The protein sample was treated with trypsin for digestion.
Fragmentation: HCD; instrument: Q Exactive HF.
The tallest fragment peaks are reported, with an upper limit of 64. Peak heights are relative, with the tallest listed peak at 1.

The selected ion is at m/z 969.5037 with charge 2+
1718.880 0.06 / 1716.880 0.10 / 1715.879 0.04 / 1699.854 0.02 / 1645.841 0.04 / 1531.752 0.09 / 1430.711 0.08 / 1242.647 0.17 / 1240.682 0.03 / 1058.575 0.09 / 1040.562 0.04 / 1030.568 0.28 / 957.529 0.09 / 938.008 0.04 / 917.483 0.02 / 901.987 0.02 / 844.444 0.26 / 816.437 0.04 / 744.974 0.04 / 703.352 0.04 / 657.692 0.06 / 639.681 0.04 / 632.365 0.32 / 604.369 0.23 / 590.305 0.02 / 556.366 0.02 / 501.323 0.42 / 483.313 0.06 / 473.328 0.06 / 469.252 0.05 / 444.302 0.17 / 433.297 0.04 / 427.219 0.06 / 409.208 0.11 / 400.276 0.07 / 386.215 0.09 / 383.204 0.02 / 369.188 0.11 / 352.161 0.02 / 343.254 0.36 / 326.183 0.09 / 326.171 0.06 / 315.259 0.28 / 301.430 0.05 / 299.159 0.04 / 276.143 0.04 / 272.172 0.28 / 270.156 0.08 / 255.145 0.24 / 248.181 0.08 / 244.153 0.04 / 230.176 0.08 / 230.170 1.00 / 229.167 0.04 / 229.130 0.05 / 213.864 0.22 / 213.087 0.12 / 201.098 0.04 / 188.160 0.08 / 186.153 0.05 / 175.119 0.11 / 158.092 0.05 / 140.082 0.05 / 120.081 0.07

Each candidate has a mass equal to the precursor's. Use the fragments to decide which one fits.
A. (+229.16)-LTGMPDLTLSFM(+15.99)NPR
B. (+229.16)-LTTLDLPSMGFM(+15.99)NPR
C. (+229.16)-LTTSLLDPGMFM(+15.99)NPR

The answer is A, (+229.16)-LTGMPDLTLSFM(+15.99)NPR. Compare the matched b and y ions: 10 for A, 5 for B and 5 for C.

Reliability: secure
Peak labels:
120.081,imm. F
158.092,y1-17
175.119,y1
213.087,internal PD
230.170,cleaved tag
255.145,y2-17
272.172,y2
315.259,a1
326.171,internal PDL
343.254,b1
369.188,y3-17
386.215,y3
427.219,internal PDLT
444.302,b2
469.252,y4-64
473.328,a3
483.313,b3-18
501.323,b3
604.369,a4
632.365,b4
703.352,y6-64
816.437,y7-64
844.444,b6
917.483,y8-64
957.529,b7
1030.568,y9-64
1040.562,b8-18
1058.575,b8
1240.682,b10-18
1242.647,y11-64
1430.711,y13-64
1531.752,y14-64